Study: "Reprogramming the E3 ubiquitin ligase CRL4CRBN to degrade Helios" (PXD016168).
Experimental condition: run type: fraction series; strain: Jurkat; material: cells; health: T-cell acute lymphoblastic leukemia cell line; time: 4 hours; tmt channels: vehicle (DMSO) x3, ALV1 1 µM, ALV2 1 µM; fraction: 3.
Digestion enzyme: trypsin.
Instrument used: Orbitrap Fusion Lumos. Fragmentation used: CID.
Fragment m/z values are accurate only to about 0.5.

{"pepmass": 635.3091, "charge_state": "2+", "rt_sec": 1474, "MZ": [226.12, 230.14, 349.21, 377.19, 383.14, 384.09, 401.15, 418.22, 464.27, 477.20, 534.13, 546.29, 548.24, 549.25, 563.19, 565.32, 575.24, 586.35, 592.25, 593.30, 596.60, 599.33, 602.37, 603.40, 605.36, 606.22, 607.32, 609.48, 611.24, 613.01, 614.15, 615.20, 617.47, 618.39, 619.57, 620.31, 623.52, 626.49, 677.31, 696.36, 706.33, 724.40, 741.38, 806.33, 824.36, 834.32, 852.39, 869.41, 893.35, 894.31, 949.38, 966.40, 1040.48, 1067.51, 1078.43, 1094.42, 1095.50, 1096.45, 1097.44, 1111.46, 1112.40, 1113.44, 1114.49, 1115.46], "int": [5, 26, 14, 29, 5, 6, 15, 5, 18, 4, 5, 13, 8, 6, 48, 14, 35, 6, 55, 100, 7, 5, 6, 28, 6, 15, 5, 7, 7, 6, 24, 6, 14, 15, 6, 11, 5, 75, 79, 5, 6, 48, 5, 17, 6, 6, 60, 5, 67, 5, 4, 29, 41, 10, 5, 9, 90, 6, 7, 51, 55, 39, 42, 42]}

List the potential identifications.
(+229.16)-FSEMQNER, probability 99%

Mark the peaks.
{"418.22": "y3", "546.29": "y4", "677.31": "y5", "806.33": "y6", "893.35": "y7", "377.19": "b1", "464.27": "b2", "593.30": "b3", "724.40": "b4", "852.39": "b5", "966.40": "b6", "1095.50": "b7", "401.15": "y3-NH3", "575.24": "b3-H2O", "706.33": "b4-H2O", "834.32": "b5-H2O", "949.38": "b6-NH3", "1078.43": "b7-NH3", "349.21": "a1", "565.32": "a3", "696.36": "a4", "824.36": "a5", "1067.51": "a7", "626.49": "p-H2O++", "894.31": "y7 M+1", "1096.45": "b7 M+1"}

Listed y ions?
y3, y4, y5, y6 and y7.